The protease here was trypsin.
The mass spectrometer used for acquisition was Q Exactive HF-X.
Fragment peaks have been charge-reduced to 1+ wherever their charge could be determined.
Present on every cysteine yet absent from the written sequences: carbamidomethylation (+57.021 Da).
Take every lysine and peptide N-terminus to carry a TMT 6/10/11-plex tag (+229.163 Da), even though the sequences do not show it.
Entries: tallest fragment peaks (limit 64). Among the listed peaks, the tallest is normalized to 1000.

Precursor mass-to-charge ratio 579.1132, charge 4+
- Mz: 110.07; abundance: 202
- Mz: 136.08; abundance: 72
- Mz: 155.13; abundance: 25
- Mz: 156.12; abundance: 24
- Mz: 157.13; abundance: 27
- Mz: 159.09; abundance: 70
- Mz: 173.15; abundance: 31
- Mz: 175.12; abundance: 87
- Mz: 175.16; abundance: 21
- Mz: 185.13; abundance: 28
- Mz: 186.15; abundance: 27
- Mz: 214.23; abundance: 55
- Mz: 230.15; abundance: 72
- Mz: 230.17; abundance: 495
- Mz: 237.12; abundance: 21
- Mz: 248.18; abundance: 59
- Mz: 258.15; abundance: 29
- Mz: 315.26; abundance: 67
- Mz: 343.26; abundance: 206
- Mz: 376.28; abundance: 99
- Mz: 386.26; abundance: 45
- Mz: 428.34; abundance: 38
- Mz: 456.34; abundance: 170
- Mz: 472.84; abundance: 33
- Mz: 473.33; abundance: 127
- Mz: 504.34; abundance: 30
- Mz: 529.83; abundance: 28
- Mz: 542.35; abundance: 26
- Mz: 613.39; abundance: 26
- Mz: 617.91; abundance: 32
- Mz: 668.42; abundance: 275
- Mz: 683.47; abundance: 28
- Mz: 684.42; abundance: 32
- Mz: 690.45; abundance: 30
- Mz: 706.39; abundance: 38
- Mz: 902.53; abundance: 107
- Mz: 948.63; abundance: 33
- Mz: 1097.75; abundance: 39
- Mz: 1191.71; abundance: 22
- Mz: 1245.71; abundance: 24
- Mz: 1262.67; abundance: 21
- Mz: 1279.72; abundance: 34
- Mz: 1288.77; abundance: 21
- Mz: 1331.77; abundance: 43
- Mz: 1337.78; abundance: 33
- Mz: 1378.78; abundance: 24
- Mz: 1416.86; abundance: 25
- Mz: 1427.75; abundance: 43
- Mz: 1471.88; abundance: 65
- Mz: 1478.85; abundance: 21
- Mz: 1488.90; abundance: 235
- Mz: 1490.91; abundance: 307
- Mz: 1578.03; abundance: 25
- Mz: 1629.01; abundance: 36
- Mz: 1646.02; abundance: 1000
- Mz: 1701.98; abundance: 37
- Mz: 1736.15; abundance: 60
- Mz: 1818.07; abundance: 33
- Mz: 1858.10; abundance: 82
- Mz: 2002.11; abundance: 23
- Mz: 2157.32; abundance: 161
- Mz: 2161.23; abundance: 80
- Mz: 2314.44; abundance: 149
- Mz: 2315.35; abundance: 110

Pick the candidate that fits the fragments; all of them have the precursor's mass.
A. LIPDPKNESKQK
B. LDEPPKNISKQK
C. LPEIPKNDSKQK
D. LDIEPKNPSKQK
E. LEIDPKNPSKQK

Best fit: A
Counting the matched b and y ions gives 9 for A, 4 for B, 4 for C, 4 for D and 4 for E.

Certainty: firm
Fragment annotation: [(230.17, "whole tag"), (315.26, "a_1"), (343.26, "b_1"), (376.28, "y_1"), (428.34, "a_2"), (456.34, "b_2"), (504.34, "y_2"), (668.42, "b_4"), (948.63, "y_4"), (1191.71, "y_6"), (1629.01, "y_8-NH3"), (1646.02, "y_8"), (1858.10, "y_10")]